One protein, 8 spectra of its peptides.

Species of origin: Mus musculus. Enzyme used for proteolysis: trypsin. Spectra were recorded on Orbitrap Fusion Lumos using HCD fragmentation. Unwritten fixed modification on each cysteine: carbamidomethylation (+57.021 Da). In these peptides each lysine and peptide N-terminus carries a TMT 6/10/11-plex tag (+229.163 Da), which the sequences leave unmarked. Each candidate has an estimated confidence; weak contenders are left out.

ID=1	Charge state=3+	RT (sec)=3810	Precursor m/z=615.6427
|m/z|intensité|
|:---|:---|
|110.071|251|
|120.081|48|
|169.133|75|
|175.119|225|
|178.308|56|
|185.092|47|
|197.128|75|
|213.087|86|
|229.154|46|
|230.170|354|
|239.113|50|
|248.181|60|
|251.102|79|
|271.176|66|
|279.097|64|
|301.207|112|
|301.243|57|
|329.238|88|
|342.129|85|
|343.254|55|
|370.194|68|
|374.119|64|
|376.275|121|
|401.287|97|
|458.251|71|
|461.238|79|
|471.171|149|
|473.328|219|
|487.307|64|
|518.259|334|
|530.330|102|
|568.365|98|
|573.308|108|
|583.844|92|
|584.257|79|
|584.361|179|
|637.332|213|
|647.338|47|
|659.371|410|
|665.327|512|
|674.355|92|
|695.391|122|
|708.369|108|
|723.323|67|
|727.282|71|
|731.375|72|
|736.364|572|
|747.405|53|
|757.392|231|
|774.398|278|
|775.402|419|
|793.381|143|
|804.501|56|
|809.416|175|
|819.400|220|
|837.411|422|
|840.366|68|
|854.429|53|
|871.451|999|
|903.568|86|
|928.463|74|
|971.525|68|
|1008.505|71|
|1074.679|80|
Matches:
1) ACGFATHPDEELLR (99%)
Ions assigned: 110.071 is H immonium | 120.081 is F immonium | 175.119 is y1+ | 185.092 is internal PD-CO | 213.087 is internal PD | 230.170 is cleaved tag | 239.113 is internal TH | 271.176 is y2-NH3+ | 301.207 is b1+ | 342.129 is internal PDE | 374.119 is internal DEE | 401.287 is y3+ | 461.238 is b2+ | 471.171 is internal PDEE | 518.259 is b3+ | 530.330 is y4+ | 584.257 is internal PDEEL | 637.332 is a4+ | 659.371 is y5+ | 665.327 is b4+ | 708.369 is a5+ | 736.364 is b5+ | 774.398 is y6+ | 809.416 is a6+ | 819.400 is b6-H2O+ | 837.411 is b6+ | 854.429 is y7-NH3+ | 871.451 is y7+ | 1008.505 is y8+

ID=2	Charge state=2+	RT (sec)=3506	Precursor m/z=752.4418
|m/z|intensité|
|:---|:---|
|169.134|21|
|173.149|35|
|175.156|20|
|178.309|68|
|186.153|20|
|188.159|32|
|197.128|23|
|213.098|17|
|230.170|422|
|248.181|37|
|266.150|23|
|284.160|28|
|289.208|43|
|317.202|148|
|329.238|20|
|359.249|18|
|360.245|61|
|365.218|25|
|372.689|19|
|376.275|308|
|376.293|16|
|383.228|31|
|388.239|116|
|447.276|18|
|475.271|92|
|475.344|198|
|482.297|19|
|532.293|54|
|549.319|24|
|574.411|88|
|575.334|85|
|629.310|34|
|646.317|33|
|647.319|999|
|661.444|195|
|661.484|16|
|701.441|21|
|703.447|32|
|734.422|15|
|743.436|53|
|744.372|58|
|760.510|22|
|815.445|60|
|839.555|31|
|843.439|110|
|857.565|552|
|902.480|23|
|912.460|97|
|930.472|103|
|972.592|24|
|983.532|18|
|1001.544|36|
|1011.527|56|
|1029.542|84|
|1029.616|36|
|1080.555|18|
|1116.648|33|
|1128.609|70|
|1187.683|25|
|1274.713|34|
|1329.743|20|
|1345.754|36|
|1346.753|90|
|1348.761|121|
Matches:
1) SASGDPVSVVK (99%)
Ions assigned: 169.134 is internal PV-CO | 197.128 is internal PV | 230.170 is cleaved tag | 266.150 is internal PVS-H2O | 284.160 is internal PVS | 289.208 is a1+ | 317.202 is b1+ | 359.249 is y1-NH3+ | 360.245 is a2+ | 376.275 is y1+ | 383.228 is internal PVSV | 388.239 is b2+ | 447.276 is a3+ | 475.271 is b3+ | 475.344 is y2+ | 482.297 is internal PVSVV | 532.293 is b4+ | 574.411 is y3+ | 629.310 is b5-H2O+ | 647.319 is b5+ | 661.444 is y4+ | 743.436 is parent-H2O++ | 744.372 is b6+ | 760.510 is y5+ | 815.445 is a7+ | 839.555 is y6-H2O+ | 843.439 is b7+ | 857.565 is y6+ | 902.480 is a8+ | 912.460 is b8-H2O+ | 930.472 is b8+ | 972.592 is y7+ | 1001.544 is a9+ | 1011.527 is b9-H2O+ | 1029.542 is b9+ | 1029.616 is y8+ | 1116.648 is y9+ | 1128.609 is b10+ | 1187.683 is y10+

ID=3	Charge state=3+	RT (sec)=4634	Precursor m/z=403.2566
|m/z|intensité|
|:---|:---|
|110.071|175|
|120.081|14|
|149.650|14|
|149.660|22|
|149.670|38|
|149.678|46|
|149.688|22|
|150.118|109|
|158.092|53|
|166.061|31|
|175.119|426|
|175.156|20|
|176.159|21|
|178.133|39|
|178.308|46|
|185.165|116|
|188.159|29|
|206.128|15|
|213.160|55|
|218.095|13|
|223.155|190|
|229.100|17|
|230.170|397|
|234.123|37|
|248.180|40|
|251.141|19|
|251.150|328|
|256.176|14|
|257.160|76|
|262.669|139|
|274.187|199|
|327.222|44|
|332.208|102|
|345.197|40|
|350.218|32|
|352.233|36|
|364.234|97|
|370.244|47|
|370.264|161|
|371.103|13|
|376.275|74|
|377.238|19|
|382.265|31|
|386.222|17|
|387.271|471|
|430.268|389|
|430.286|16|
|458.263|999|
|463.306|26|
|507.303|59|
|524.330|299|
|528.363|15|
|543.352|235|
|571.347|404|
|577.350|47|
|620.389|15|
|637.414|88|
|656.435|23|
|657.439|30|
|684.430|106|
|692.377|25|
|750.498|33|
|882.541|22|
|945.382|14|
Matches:
1) PMLLHLVR (99%)
Ions assigned: 110.071 is H immonium | 158.092 is y1-NH3+ | 175.119 is y1+ | 185.165 is internal LV-CO | 213.160 is internal LV | 223.155 is internal LH-CO | 230.170 is cleaved tag | 251.150 is internal LH | 256.176 is y2-H2O+ | 257.160 is y2-NH3+ | 262.669 is y4++ | 274.187 is y2+ | 327.222 is b1+ | 350.218 is internal HLV | 364.234 is internal LLH | 370.244 is y3-NH3+ | 387.271 is y3+ | 430.268 is a2+ | 458.263 is b2+ | 507.303 is y4-NH3+ | 524.330 is y4+ | 543.352 is a3+ | 571.347 is b3+ | 620.389 is y5-NH3+ | 637.414 is y5+ | 656.435 is a4+ | 684.430 is b4+ | 750.498 is y6+

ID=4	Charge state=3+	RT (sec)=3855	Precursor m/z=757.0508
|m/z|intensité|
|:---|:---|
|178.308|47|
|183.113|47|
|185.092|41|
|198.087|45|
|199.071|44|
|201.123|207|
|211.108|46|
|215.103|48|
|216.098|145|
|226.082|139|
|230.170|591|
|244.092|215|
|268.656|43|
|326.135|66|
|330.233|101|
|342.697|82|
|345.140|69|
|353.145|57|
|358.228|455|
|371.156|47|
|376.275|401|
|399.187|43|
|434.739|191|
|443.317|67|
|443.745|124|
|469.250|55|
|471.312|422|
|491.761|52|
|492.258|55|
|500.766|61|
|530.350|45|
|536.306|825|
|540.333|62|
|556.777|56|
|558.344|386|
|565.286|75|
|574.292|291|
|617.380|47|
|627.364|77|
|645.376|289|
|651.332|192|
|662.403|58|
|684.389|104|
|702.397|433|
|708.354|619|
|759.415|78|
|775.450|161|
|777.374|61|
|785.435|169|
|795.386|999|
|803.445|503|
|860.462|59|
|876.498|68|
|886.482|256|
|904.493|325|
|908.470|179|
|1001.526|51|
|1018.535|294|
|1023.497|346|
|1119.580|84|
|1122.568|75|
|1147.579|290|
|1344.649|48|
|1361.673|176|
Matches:
1) QLSSGTTNEVDISGDCK (99%)
Ions assigned: 183.113 is internal LS-H2O | 198.087 is internal TN-H2O | 201.123 is internal LS | 215.103 is internal VD | 216.098 is internal TN | 226.082 is internal NE-H2O | 230.170 is cleaved tag | 244.092 is internal NE | 268.656 is y2++ | 330.233 is a1+ | 345.140 is internal TNE | 358.228 is b1+ | 376.275 is y1+ | 443.317 is a2+ | 471.312 is b2+ | 530.350 is a3+ | 536.306 is y2+ | 540.333 is b3-H2O+ | 558.344 is b3+ | 617.380 is a4+ | 627.364 is b4-H2O+ | 645.376 is b4+ | 651.332 is y3+ | 684.389 is b5-H2O+ | 702.397 is b5+ | 708.354 is y4+ | 775.450 is a6+ | 777.374 is y5-H2O+ | 785.435 is b6-H2O+ | 795.386 is y5+ | 803.445 is b6+ | 876.498 is a7+ | 886.482 is b7-H2O+ | 904.493 is b7+ | 908.470 is y6+ | 1018.535 is b8+ | 1023.497 is y7+ | 1119.580 is a9+ | 1122.568 is y8+ | 1147.579 is b9+ | 1344.649 is b11-NH3+ | 1361.673 is b11+

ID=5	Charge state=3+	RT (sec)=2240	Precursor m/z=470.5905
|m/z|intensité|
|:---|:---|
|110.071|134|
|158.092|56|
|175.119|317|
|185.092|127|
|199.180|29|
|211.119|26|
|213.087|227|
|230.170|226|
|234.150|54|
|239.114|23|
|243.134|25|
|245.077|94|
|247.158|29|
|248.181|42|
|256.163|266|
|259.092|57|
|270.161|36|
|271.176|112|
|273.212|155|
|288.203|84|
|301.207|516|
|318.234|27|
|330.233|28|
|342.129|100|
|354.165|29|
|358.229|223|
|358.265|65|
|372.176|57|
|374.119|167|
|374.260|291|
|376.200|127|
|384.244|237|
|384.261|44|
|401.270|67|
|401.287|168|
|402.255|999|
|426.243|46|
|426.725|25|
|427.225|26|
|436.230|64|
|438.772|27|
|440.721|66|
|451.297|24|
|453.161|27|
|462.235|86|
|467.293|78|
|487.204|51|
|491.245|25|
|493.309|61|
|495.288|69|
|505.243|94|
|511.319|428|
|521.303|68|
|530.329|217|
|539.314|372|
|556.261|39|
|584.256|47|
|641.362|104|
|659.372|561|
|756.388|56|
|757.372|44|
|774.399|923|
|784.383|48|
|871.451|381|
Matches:
1) ATHPDEELLR (99%)
Ions assigned: 110.071 is H immonium | 158.092 is y1-NH3+ | 175.119 is y1+ | 185.092 is internal PD-CO | 211.119 is internal TH-CO | 213.087 is internal PD | 230.170 is cleaved tag | 239.114 is internal TH | 243.134 is internal EL | 245.077 is internal DE | 259.092 is internal EE | 270.161 is b3++ | 271.176 is y2-NH3+ | 273.212 is a1+ | 288.203 is y2+ | 301.207 is b1+ | 342.129 is internal PDE | 354.165 is internal EEL-H2O | 372.176 is internal EEL | 374.119 is internal DEE | 374.260 is a2+ | 376.200 is b5++ | 384.244 is b2-H2O+ | 384.261 is y3-NH3+ | 401.287 is y3+ | 402.255 is b2+ | 427.225 is y7-H2O++ | 436.230 is y7++ | 440.721 is b6++ | 487.204 is internal DEEL | 505.243 is b7++ | 511.319 is a3+ | 521.303 is b3-H2O+ | 530.329 is y4+ | 539.314 is b3+ | 584.256 is internal PDEEL | 641.362 is y5-H2O+ | 659.372 is y5+ | 756.388 is y6-H2O+ | 757.372 is y6-NH3+ | 774.399 is y6+ | 871.451 is y7+

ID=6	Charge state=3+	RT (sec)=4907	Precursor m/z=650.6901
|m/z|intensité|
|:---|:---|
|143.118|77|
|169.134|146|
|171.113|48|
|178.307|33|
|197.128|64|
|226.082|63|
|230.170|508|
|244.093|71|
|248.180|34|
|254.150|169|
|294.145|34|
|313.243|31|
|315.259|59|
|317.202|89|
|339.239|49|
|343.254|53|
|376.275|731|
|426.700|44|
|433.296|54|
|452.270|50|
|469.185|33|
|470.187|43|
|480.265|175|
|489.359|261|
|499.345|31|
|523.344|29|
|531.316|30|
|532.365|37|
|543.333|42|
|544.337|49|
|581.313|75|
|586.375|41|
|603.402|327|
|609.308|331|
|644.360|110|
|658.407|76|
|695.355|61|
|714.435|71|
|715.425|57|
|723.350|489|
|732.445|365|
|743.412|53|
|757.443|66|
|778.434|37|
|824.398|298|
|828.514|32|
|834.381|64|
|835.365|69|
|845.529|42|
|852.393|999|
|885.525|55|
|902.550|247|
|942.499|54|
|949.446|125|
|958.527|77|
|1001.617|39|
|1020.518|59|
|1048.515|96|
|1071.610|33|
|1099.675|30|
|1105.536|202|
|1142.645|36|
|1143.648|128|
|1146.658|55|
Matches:
1) SYENEPVGIENLK (99%)
Ions assigned: 143.118 is internal GI-CO | 169.134 is internal PV-CO | 171.113 is internal GI | 197.128 is internal PV | 226.082 is internal EN-H2O | 230.170 is cleaved tag | 244.093 is internal EN | 254.150 is internal PVG | 317.202 is b1+ | 376.275 is y1+ | 452.270 is a2+ | 470.187 is internal ENEP | 480.265 is b2+ | 489.359 is y2+ | 581.313 is a3+ | 586.375 is y3-NH3+ | 603.402 is y3+ | 609.308 is b3+ | 695.355 is a4+ | 714.435 is y4-H2O+ | 715.425 is y4-NH3+ | 723.350 is b4+ | 732.445 is y4+ | 824.398 is a5+ | 834.381 is b5-H2O+ | 835.365 is b5-NH3+ | 845.529 is y5+ | 852.393 is b5+ | 885.525 is y6-NH3+ | 902.550 is y6+ | 949.446 is b6+ | 1001.617 is y7+ | 1020.518 is a7+ | 1048.515 is b7+ | 1105.536 is b8+

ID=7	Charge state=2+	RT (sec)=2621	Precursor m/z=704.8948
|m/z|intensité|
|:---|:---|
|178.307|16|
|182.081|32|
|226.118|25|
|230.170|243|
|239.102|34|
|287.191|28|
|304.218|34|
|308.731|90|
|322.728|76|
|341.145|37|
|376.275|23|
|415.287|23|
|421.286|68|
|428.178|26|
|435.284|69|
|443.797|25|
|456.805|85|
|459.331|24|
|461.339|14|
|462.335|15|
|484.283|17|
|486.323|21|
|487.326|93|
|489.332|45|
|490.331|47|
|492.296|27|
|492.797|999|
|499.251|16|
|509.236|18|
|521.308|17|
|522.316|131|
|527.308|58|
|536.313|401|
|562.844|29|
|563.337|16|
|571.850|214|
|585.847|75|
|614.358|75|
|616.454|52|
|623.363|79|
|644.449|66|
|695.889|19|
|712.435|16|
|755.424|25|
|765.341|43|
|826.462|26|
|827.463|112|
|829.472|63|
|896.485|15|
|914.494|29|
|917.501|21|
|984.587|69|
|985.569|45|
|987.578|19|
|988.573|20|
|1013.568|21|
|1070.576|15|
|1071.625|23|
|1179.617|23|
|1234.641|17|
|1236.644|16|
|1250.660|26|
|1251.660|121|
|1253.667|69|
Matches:
1) GKPQDSVGY (99%)
Ions assigned: 182.081 is y1+ | 226.118 is internal PQ | 230.170 is cleaved tag | 239.102 is y2+ | 287.191 is b1+ | 341.145 is internal PQD | 428.178 is internal PQDS | 435.284 is b4++ | 484.283 is b5-NH3++ | 492.797 is b5++ | 527.308 is b6-H2O++ | 536.313 is b6++ | 585.847 is b7++ | 614.358 is b8++ | 616.454 is a2+ | 644.449 is b2+ | 695.889 is parent-H2O++ | 765.341 is y7+ | 984.587 is b5+ | 1071.625 is b6+

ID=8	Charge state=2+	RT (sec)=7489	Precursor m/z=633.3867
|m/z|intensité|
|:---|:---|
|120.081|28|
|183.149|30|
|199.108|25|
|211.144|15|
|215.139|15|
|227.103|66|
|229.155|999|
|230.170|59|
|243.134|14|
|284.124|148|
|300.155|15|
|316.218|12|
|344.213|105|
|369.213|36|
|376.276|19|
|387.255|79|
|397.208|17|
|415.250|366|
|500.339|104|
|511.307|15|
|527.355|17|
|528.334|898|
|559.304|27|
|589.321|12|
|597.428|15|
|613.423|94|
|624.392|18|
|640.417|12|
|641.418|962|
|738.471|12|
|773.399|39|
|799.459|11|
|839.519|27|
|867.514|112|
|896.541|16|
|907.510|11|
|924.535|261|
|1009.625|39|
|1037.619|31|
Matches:
1) NALLPEGIPL (99%)
Ions assigned: 199.108 is internal PE-CO | 211.144 is y2-H2O+ | 227.103 is internal PE | 229.155 is y2+ | 230.170 is cleaved tag | 284.124 is internal PEG | 300.155 is internal EGI | 316.218 is a1+ | 344.213 is b1+ | 387.255 is a2+ | 397.208 is internal LPEG | 415.250 is b2+ | 500.339 is a3+ | 511.307 is b3-NH3+ | 528.334 is b3+ | 613.423 is a4+ | 641.418 is b4+ | 738.471 is b5+ | 839.519 is a6+ | 867.514 is b6+ | 896.541 is a7+ | 907.510 is b7-NH3+ | 924.535 is b7+ | 1009.625 is a8+ | 1037.619 is b8+

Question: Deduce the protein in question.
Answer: Microsomal triglyceride transfer protein large subunit (Mttp, O08601).

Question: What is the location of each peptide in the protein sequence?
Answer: GKPQDSVGY (49-57), PMLLHLVR (122-129), SYENEPVGIENLK (137-149), QLSSGTTNEVDISGDCK (159-175), ACGFATHPDEELLR (396-409), ATHPDEELLR (400-409), NALLPEGIPL (479-488), SASGDPVSVVK (718-728).

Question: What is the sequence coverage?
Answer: Residues covered: 82; residues in the protein: 894; coverage: 9%.